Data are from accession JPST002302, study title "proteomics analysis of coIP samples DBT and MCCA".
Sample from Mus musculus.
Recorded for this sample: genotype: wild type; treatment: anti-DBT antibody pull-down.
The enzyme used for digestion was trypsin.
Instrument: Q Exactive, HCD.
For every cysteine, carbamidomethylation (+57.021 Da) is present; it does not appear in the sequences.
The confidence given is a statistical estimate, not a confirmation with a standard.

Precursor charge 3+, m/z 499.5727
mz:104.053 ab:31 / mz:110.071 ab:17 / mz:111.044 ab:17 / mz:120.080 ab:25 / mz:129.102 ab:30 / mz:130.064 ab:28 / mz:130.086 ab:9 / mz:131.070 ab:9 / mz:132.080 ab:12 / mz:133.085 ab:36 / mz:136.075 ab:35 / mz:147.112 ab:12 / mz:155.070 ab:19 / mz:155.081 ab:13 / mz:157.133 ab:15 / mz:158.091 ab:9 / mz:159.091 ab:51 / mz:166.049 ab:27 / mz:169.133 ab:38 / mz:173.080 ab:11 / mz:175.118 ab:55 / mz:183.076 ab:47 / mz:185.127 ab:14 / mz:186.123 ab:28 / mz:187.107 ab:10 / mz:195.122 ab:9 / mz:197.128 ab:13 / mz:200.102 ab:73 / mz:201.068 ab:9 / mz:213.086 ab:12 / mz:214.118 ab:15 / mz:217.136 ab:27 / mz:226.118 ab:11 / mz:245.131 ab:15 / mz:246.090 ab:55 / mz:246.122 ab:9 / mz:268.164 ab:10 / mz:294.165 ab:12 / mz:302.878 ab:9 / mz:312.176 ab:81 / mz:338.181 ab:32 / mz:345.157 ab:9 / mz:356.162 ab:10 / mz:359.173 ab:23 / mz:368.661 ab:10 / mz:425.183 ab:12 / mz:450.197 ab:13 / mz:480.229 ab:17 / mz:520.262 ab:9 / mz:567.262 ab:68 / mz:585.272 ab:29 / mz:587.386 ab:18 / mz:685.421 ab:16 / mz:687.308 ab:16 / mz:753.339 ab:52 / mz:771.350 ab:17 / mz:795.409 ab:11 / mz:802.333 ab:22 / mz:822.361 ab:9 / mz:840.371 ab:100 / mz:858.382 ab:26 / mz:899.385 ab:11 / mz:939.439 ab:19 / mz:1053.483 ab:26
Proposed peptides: no reliable match
Precursor neutral mass: 1495.696 Da